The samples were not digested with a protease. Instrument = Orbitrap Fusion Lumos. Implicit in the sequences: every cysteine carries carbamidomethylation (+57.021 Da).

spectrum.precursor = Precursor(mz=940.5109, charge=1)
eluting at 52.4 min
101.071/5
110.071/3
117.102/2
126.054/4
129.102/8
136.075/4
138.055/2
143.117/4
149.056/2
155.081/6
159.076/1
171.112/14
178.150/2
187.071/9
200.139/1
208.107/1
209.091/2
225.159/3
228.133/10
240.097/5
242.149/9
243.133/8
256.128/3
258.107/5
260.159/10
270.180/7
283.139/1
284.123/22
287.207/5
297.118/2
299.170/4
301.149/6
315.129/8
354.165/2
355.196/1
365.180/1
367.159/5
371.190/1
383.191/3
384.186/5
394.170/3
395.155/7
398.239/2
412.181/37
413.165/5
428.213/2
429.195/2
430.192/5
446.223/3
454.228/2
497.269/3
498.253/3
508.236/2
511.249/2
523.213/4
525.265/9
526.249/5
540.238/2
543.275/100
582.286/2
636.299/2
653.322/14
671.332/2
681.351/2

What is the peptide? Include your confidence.
VAVQPGEQL
Certainty: confident

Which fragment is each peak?
y2 260.159
y4 446.223
y5 543.275
y6 671.332
b2 171.112
b3 270.180
b4 398.239
b7 681.351
y2-H2O 242.149
y3-H2O 371.190
y4-H2O 428.213
y4-NH3 429.195
y5-H2O 525.265
y5-NH3 526.249
y6-H2O 653.322
a2 143.117
int. PG 155.081
int. GE-CO 159.076
int. GE 187.071
int. VQ-CO 200.139
int. VQ 228.133
int. EQ-H2O 240.097
int. EQ 258.107
int. QPG 283.139
int. PGE 284.123
int. GEQ-H2O 297.118
int. AVQ 299.170
int. GEQ 315.129
int. QPGE 412.181
imm. Q 101.071

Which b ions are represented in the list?
b2, b3, b4 and b7.